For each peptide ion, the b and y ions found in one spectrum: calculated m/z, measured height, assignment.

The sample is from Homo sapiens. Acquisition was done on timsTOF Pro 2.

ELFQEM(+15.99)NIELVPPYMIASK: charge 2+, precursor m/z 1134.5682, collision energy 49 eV
  305.182 / 100 y3
  906.475 / 43 y8
  908.382 / 61 b7
  1150.509 / 60 b9
  1247.670 / 23 y11
  1360.755 / 42 y12
  1362.661 / 83 b11

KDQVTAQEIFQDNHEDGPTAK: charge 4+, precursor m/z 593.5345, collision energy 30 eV
  372.188 / 51 b3
  416.250 / 30 y4
  427.704 / 39 y8++
  450.725 / 100 b8++
  471.256 / 40 b4
  473.272 / 46 y5
  507.267 / 72 b9++
  542.239 / 82 y10++
  572.304 / 64 b5
  606.268 / 64 y11++
  643.341 / 47 b6
  679.802 / 76 y12++
  717.341 / 29 y7
  736.344 / 64 y13++
  771.400 / 92 b7
  800.866 / 80 y14++
  854.400 / 32 y8
  900.413 / 58 y16++
  900.442 / 90 b8
  968.443 / 47 y9
  1013.526 / 27 b9
  1083.470 / 32 y10
  1160.595 / 36 b10
  1211.529 / 45 y11

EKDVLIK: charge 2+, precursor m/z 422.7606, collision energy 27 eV
  373.172 / 100 b3
  373.281 / 34 y3
  585.324 / 52 b5
  587.376 / 66 y5
  698.408 / 78 b6
  715.471 / 95 y6